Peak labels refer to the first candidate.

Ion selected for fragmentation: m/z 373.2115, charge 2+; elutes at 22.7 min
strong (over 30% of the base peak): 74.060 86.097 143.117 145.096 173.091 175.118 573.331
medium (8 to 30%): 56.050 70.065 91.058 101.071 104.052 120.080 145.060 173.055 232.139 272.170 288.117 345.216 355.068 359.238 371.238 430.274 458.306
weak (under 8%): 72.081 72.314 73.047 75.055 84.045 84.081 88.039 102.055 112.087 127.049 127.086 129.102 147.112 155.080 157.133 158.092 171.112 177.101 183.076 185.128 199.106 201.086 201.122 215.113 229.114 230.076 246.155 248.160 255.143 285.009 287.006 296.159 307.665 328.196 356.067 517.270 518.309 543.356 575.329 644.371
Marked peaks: a(1)+ 74.060 | imm(L/I) 86.097 | imm(D) 88.039 | imm(R-NH3) 112.087 | internal-LG-CO 143.117 | a(2)+ 145.096 | b(2)-H2O+ 155.080 | y(1)-NH3+ 158.092 | internal-LG 171.112 | b(2)+ 173.091 | y(1)+ 175.118 | y(2)-NH3+ 215.113 | y(2)+ 232.139 | b(3)+ 288.117 | y(3)-NH3+ 328.196 | y(4)+ 458.306 | y(5)+ 573.331 | y(6)+ 644.371
Peptide call: TADLLGR
Conf.: 99%
Not ruled out: none in contention
PTMs: none | Theoretical neutral mass: 744.4130 Da | Precursor mass error: -6.1 ppm | Matched intensity: 56% | Backbone bonds with an ion: 5 of 6 | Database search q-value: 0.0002 | Source protein: Indole-3-glycerol phosphate synthase (trpC, A0A0K2GCM6) | Protein positions: 261-267 | Organism: Nitrospira moscoviensis
Looks chimeric with: DGGFVPR, 2+, precursor 374.19. Ions: b(2)+ 173.055 | b(3)+ 230.076 | y(2)+ 272.170 | y(3)+ 371.238 | y(4)+ 518.309 | y(5)+ 575.329

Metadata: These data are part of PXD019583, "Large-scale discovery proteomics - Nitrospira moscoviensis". The sample was taken from Nitrospira moscoviensis. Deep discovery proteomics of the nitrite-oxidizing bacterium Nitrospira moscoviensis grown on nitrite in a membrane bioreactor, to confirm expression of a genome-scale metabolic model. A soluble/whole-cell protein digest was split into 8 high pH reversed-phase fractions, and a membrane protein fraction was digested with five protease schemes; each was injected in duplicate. Sample details: run type: fraction series; strain: M-1; genome: NZ_CP011801.1; material: cells; medium: NOB mineral salts medium with nitrite; setting: membrane bioreactor, steady state; extract: soluble protein fraction, high pH reversed-phase fractionated; fraction: high pH fraction 2. Protease for the digest: trypsin. Recorded on Q Exactive.